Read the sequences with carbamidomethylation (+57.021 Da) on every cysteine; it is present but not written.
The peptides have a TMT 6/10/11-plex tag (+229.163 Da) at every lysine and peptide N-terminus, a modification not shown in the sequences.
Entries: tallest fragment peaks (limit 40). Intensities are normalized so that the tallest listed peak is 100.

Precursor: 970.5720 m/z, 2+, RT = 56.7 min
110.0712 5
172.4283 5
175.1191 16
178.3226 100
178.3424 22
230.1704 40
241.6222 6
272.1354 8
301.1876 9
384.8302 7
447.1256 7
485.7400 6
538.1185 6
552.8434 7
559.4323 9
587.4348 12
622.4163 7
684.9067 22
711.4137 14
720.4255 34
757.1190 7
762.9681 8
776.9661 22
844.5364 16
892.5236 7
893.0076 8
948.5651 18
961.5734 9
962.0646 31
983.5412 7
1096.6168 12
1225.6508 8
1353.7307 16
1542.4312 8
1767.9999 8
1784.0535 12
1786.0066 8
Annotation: 175.1191: y1, 230.1704: intact tag, 272.1354: y2-NH3, 559.4323: a1, 587.4348: b1, 684.9067: b7++, 711.4137: b8-H2O++, 720.4255: b8++, 776.9661: b9++, 844.5364: b3, 961.5734: parent-H2O++, 962.0646: parent-NH3++, 983.5412: y8, 1096.6168: y9, 1353.7307: y11
Candidate sequences:
  KQEIFYTAIVNR (prob. 0.99)
PTMs: only the fixed ones
Chemical formula: C84[13C]8H148N20[15N]2O23
Calculated mass: 1939.1297 Da
Intensity explained: 49%
Bonds covered: 7 of 11
Source protein: Lymphoid-specific helicase (HELLS, Q9NRZ9)
Residues: 475-486
Organism: Homo sapiens
Observed mass: 1939.129 Da
Order taken from the database: Q2-E3, F5-T7, V10-N11

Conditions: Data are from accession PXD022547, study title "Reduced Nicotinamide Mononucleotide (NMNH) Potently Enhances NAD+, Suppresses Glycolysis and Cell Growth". Organism of origin: Homo sapiens. The study tests whether reduced nicotinamide mononucleotide (NMNH) raises NAD+ and NADH more strongly than NMN and how it affects glycolysis, the TCA cycle and cell growth. Proteomics of human cultured cells treated with NMNH or control used TMT sixplex labelling, so each run holds a mix of conditions, apparently split into HPLC fractions. Recorded for this sample: material: cultured cells. Proteins were digested with trypsin. Spectra were recorded on Orbitrap Fusion Lumos using HCD fragmentation.